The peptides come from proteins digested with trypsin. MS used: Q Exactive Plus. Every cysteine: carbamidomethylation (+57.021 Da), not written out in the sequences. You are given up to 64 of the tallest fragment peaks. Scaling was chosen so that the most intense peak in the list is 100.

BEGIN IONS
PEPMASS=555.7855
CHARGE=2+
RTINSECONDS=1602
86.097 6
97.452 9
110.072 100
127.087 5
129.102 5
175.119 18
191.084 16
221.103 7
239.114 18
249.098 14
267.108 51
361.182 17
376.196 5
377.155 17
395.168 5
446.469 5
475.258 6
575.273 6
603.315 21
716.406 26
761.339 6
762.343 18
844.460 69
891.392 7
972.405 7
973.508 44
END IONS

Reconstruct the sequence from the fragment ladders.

A precursor at m/z 555.7855 with charge 2+ means a neutral mass of 1109.556 Da.

y fragments, read from the C-terminus, starting with one water and one proton (19.018):
y1 175.119: +156.101 = R
y3 376.196: +201.077 = a gap that may be N + S (this step gives no order)
y4 475.258: +99.062 = V
y5 603.315: +128.057 = Q
y6 716.406: +113.091 = L/I
y7 844.460: +128.054 = Q
y8 973.508: +129.048 = E
The whole peptide (MH+) lies 137.06 above the last y ion, matching H

Starting from a proton (1.007), the b series reads from the N-terminus:
b2 267.108: +266.101 = a gap that may be E + H (this step gives no order)
b3 395.168: +128.060 = Q

Combined: HEQLQV[gap 201.077]R. These steps give only the mass of each gap. L is written for L/I.

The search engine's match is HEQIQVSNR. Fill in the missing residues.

201.077: SN, 201.075 by calculation
Whole peptide: calculated 1109.558 Da, measured 1109.556.

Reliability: 99%
Ions assigned:
175.119  y1
376.196  y3
475.258  y4
603.315  y5
716.406  y6
844.460  y7
973.508  y8
267.108  b2
395.168  b3
249.098  b2-H2O
377.155  b3-H2O
239.114  a2
86.097  L/I immonium
110.072  H immonium